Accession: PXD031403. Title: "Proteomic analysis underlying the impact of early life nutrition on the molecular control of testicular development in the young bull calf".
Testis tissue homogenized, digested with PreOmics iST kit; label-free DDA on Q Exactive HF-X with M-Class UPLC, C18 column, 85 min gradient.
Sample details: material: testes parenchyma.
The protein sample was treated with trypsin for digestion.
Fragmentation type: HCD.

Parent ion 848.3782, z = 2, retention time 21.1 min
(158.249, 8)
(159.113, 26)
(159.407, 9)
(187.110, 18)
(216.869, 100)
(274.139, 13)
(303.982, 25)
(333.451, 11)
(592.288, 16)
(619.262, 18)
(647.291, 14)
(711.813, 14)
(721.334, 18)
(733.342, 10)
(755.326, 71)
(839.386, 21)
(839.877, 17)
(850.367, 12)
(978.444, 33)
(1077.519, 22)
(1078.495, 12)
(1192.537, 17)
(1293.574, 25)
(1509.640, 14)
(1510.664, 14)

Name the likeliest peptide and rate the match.
SVSETDVQEEC(+57.02)REK [99%]

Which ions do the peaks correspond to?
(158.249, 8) ?
(159.113, 26) a2
(159.407, 9) ?
(187.110, 18) b2
(216.869, 100) ?
(274.139, 13) b3
(303.982, 25) ?
(333.451, 11) ?
(592.288, 16) y4
(619.262, 18) b6
(647.291, 14) y10²⁺
(711.813, 14) y11²⁺
(721.334, 18) y5
(733.342, 10) ?
(755.326, 71) y12²⁺
(839.386, 21) parent-H2O²⁺
(839.877, 17) parent-NH3²⁺
(850.367, 12) y6
(978.444, 33) y7
(1077.519, 22) y8
(1078.495, 12) ?
(1192.537, 17) y9
(1293.574, 25) y10
(1509.640, 14) y12
(1510.664, 14) ?

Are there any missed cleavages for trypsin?
Missed after R12; count 1.

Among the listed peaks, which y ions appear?
y4, y5, y6, y7, y8, y9, y10, y11 and y12.